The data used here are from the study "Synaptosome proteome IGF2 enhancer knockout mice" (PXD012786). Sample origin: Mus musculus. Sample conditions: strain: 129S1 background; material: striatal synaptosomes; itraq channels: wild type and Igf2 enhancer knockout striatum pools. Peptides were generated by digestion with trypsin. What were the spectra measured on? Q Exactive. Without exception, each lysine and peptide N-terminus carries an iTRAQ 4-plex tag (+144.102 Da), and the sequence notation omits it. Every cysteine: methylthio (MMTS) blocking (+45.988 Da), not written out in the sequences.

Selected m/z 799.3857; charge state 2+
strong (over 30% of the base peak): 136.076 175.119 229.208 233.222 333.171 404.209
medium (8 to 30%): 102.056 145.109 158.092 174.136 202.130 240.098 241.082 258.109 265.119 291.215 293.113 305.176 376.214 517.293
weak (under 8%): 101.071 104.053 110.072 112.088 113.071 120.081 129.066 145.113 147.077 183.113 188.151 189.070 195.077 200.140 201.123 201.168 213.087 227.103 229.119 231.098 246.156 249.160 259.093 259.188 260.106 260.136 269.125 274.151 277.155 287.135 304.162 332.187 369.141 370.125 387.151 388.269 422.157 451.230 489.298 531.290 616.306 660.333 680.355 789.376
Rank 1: GMALYEEEQVER (confidence 99%)
PTMs: only the fixed ones
Molecular formula: C65[13C]3H108N17[15N]O24S
Monoisotopic mass: 1596.7576 Da
Error: -0.4 ppm
Cleavages seen: 10 of 11
Protein: Rabphilin-3A (Rph3a, P47708)
Species: Mus musculus
Stretches of unproven order: Q9-V10
Peak assignments:
404.209	b3
333.171	b2
175.119	y1
136.076	Y immonium
202.130	b1
305.176	a2
102.056	E immonium
174.136	a1
517.293	b4
376.214	a3
158.092	y1-NH3
145.109	whole tag
112.088	R-NH3 immonium
101.071	Q immonium
369.141	int EEQ-H2O
531.290	y4
489.298	a4
422.157	int YEE
387.151	int EEQ
287.135	y2-NH3
660.333	y5
304.162	y2
680.355	b5
104.053	M immonium
789.376	y6